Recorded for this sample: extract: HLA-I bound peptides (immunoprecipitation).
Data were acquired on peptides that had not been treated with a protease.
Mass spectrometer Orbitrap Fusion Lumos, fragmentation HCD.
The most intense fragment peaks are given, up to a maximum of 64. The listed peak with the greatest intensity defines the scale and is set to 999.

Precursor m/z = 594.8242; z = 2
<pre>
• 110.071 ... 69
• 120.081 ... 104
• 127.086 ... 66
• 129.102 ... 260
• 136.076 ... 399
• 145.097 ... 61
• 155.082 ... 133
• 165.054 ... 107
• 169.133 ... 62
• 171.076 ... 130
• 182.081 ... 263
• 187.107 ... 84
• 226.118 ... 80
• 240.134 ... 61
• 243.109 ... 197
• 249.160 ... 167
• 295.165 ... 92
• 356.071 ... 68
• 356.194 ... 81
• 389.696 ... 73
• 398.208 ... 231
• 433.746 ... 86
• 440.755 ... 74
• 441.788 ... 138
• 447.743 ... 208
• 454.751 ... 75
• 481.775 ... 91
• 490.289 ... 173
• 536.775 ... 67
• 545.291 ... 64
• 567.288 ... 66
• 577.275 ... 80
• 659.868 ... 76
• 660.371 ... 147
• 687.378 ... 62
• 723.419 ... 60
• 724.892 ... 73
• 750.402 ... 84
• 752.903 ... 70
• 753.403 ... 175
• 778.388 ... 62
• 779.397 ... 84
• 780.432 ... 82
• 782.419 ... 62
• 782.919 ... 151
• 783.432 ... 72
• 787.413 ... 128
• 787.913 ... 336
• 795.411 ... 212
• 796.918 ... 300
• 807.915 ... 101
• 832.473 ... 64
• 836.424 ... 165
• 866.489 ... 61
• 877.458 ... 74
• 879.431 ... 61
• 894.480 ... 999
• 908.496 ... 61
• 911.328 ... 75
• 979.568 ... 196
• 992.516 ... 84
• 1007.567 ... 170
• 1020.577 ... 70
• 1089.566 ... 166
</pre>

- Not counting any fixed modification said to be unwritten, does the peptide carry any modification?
  No reportable modification.

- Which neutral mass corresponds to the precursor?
  Taking the proton mass 1.00728 off the m/z and then multiplying by 2 gives 1187.634 Da.

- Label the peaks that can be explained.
  y1 +Y (182.081) | y2 +I (295.165) | y7 (879.431) | y8 +I (992.516) | y9 +P (1089.566) | y9 2+ (545.291) | b6 (723.419) | b7 +G (780.432) | b8 +N (894.480) | b8 2+ (447.743) | b9 +I (1007.567) | y9-NH3 2+ (536.775) | b8-NH3 (877.458) | a2 (169.133) | a8 (866.489) | a9 (979.568) | imm(Y) (136.076)

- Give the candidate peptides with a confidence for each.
  - VPIREQGNIY - confident, 99%

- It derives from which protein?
  Caveolin-1 (CAV1, Q03135), residues 16 to 25.